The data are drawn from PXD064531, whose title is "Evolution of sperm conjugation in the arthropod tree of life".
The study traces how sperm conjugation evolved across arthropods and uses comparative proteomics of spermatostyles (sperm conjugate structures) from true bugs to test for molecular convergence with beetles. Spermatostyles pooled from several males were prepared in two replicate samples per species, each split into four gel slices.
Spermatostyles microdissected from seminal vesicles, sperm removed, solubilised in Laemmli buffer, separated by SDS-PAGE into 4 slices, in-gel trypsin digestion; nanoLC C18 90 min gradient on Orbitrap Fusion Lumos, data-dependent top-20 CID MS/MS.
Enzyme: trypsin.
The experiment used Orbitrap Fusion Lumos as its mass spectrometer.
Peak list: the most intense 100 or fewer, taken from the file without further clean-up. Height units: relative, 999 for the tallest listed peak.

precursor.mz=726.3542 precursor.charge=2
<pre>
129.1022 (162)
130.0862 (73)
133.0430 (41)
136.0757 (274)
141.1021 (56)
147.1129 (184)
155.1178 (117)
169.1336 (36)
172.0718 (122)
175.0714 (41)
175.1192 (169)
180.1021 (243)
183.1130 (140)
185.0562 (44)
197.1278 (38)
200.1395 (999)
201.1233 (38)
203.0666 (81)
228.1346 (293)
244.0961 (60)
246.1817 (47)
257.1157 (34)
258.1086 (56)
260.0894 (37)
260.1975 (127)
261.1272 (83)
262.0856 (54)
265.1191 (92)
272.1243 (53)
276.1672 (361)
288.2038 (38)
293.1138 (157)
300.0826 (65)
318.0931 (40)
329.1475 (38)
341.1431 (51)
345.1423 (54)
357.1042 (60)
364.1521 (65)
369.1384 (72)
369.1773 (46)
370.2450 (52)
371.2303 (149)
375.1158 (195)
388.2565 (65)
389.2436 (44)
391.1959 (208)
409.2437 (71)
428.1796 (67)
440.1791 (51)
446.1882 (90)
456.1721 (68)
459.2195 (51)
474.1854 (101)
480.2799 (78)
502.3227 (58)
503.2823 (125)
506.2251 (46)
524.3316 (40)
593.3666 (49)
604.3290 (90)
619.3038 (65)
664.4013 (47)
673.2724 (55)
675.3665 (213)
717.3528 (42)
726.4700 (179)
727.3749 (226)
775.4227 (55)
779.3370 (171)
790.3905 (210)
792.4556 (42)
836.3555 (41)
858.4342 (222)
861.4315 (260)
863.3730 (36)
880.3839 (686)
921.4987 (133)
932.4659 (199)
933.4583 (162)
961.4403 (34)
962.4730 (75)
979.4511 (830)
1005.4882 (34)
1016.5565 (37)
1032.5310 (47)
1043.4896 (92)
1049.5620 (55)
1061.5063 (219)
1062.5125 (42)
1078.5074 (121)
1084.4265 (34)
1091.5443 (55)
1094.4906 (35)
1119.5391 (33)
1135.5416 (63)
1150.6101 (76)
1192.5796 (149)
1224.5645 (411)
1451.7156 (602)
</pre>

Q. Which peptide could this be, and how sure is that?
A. NIYEAADATDQLK
Reliability: 99%

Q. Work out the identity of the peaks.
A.
- 147.1129: y(1) +K
- 260.1975: y(2) +L
- 388.2565: y(3) +Q
- 503.2823: y(4) +D
- 604.3290: y(5) +T
- 675.3665: y(6) +A
- 790.3905: y(7) +D
- 861.4315: y(8) +A
- 932.4659: y(9) +A
- 1061.5063: y(10) +E
- 1224.5645: y(11) +Y
- 228.1346: b(2) +NI
- 391.1959: b(3) +Y
- 129.1022: y(1)-H2O
- 130.0862: y(1)-NH3
- 370.2450: y(3)-H2O
- 371.2303: y(3)-NH3
- 1043.4896: y(10)-H2O
- 200.1395: a(2)
- 717.3528: parent-H2O(2+)
- 258.1086: internal AAD
- 272.1243: internal EAA
- 329.1475: internal AADA
- 345.1423: internal TDQ
- 364.1521: internal YEA
- 136.0757: immonium Y
- 1062.5125: y(10) M+1
Another precursor seems to contribute: DSDGVVTC(+57.02)LDDTR (2+, m/z 726.82): y(1) 175.1192, b(2) 203.0666, y(2) 276.1672, b(3) 318.0931, b(4) 375.1158, b(5) 474.1854, y(5) 619.3038, y(6) 779.3370, y(7) 880.3839, y(8) 979.4511, y(10) 1135.5416